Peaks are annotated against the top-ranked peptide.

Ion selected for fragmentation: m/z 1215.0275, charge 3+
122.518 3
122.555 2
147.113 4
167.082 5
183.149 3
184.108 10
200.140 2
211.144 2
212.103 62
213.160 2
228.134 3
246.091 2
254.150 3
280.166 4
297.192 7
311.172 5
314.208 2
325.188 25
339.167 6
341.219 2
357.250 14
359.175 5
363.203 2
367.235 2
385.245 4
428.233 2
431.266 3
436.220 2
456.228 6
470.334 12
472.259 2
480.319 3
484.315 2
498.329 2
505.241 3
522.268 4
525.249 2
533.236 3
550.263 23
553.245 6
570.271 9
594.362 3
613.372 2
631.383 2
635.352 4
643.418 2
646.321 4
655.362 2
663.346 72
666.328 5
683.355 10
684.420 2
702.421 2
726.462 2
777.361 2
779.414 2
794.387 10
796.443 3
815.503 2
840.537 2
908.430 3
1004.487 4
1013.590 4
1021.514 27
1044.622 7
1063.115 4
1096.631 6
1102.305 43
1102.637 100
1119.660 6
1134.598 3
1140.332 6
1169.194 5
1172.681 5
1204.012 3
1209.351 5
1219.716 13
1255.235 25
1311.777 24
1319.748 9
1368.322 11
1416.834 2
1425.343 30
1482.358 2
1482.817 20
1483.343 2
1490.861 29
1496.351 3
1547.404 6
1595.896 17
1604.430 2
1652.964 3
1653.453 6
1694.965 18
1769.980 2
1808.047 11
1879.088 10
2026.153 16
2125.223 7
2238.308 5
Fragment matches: 147.11 (y1); 357.25 (y3); 470.33 (y4); 840.54 (y7); 1044.62 (y9); 1172.68 (y10); 1319.75 (y11); 1482.82 (y12); 1595.90 (y13); 1694.97 (y14); 1808.05 (y15); 1879.09 (y16); 2026.15 (y17); 1013.59 (y17++); 2125.22 (y18); 1063.12 (y18++); 2238.31 (y19); 1119.66 (y19++); 1169.19 (y20++); 1219.72 (y21++); 1255.24 (y22++); 1311.78 (y23++); 1368.32 (y24++); 1425.34 (y25++); 1490.86 (y26++); 1547.40 (y27++); 1604.43 (y28++); 1652.96 (y29++); 1102.31 (y29+++); 339.17 (b3); 436.22 (b4); 550.26 (b5); 663.35 (b6); 794.39 (b7); 908.43 (b8); 1021.51 (b9); 1134.60 (b10); 1416.83 (y25-NH3++); 1482.36 (y26-NH3++); 533.24 (b5-NH3); 646.32 (b6-NH3); 777.36 (b7-NH3); 1004.49 (b9-NH3); 311.17 (a3); 522.27 (a5); 635.35 (a6); 1209.35 (p-NH3+++); 183.15 (internal LP-CO); 184.11 (internal PN-CO); 200.14 (internal NL-CO); 211.14 (internal LP); 212.10 (internal PN); 213.16 (internal VL); 228.13 (internal NL); 246.09 (internal MN); 314.21 (internal TVL); 325.19 (internal NLP); 341.22 (internal NLL); 359.18 (internal NLM); 385.25 (internal LATV); 431.27 (internal LVFA); 456.23 (internal PNLM); 472.26 (internal LMNL); 570.27 (internal PNLMN); 683.36 (internal PNLMNL); 1102.64 (y29+++ 13C); 1653.45 (y29++ 13C)
Putative peptide: (pyro)-QNLPNLMNLLATVLVFAIVIYFQGFRVDLPIK (prob. 0.99)
Mods: cyclisation to pyroglutamate on the N-terminus
Share of listed intensity explained: 89%
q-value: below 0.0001
Protein match: Transport protein Sec61 alpha subunit (733068, Q19AA9)
Residues: 237-268
Taxon: Bombyx mori

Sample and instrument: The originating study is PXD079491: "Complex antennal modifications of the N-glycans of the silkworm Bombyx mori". Taxon: Bombyx mori. Sample conditions: extract: HILIC glycopeptide enrichment, trypsin in-solution digest. The sample was digested using trypsin. Measured on Q Exactive HF (HCD).